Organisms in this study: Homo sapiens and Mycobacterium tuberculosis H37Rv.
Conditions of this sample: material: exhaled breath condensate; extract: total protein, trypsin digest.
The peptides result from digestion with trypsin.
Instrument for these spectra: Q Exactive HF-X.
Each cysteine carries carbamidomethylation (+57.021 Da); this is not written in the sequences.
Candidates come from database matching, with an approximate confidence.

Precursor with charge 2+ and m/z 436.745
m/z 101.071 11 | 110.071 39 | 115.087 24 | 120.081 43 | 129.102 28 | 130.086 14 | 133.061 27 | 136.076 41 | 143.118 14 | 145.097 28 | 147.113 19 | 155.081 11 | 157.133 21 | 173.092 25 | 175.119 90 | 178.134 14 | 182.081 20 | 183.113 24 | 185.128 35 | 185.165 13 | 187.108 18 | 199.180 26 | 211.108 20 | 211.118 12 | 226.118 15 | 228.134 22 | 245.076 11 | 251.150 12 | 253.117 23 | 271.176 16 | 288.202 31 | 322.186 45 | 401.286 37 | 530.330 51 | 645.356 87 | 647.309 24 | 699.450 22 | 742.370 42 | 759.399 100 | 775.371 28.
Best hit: LNDEIIR - 99%
Mods: none
Elemental formula: C37H65N11O13
Calculated mass: 871.4763 Da
Share of listed intensity explained: 43%
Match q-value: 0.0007
Organism: Mycobacterium tuberculosis
Peak identities: y6 = 759.399, y1 = 175.119, y5 = 645.356, y4 = 530.330, y6-NH3 = 742.370, y3 = 401.286, y2 = 288.202, b2 = 228.134, b2-NH3 = 211.108, y2-NH3 = 271.176, int DE = 245.076